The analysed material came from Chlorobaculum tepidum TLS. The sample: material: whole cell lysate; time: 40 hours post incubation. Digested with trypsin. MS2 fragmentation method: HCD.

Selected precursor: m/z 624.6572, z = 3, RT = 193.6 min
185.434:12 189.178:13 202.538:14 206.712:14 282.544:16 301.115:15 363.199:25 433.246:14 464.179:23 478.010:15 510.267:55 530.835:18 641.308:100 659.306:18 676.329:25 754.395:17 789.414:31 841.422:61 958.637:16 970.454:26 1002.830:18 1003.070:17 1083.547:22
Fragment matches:
y3 +STR 363.199
y4 +F 510.267
y5 +M 641.308
y6 +L 754.395
y7 +S 841.422
y8 +E 970.454
y9 +L 1083.547
b4 464.179
b6 +IV 676.329
b7 +I 789.414
b6-NH3 659.306
internal-NDA 301.115
Peptide matches:
- YNDAIVILESLMFSTR [very strong, 99%]
Formula: C84H134N20O26S
Theoretical neutral mass: 1870.9499 Da
Explained intensity: 72%
Bonds covered: 9 of 15
Source protein: Outer membrane lipoprotein BamD-like domain-containing protein (CT0017, Q8KGF1)
Observed mass: 1870.950 Da
Order not shown by the fragments: Y1-A4, I5-V6, S14-R16